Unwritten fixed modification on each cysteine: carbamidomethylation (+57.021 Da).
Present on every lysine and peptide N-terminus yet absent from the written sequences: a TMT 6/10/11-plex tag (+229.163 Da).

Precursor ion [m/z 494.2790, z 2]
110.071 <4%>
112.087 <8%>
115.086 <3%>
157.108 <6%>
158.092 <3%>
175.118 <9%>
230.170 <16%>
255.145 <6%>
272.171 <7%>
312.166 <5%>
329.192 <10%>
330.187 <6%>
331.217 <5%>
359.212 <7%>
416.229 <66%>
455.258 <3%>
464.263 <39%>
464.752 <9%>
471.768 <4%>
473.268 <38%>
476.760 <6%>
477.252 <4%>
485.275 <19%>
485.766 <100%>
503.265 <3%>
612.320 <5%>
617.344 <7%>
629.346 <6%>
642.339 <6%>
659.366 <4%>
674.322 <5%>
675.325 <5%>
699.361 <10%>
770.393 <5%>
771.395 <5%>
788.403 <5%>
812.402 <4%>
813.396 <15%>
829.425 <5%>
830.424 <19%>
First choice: EGSRGPR
Estimated confidence: confident
Molecular formula: C37[13C]4H71N14[15N]O13
Calculated mass: 986.5460 Da
Precursor mass error: -2.6 ppm
Protein's organism: Homo sapiens
Annotation: 112.087: imm(R-NH3) | 157.108: y1-H2O | 158.092: y1-NH3 | 175.118: y1 | 230.170: intact tag | 255.145: y2-NH3 | 272.171: y2 | 312.166: y3-NH3 | 329.192: y3 | 330.187: b4++ | 331.217: a1 | 359.212: b1 | 416.229: b2 | 485.275: prec-H2O++ | 485.766: prec-NH3++ | 503.265: b3 | 612.320: y6-NH3 | 629.346: y6 | 642.339: b4-NH3 | 659.366: b4 | 699.361: b5-NH3

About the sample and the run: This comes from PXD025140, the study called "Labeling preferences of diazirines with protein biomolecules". This sample is of Homo sapiens origin. Recorded for this sample: strain: SK-N-SH; material: cells; extract: streptavidin enrichment of probe-labelled proteins, tryptic peptides; fraction: fraction 1. Proteins were cut into peptides with trypsin. Measured on Orbitrap Fusion (HCD).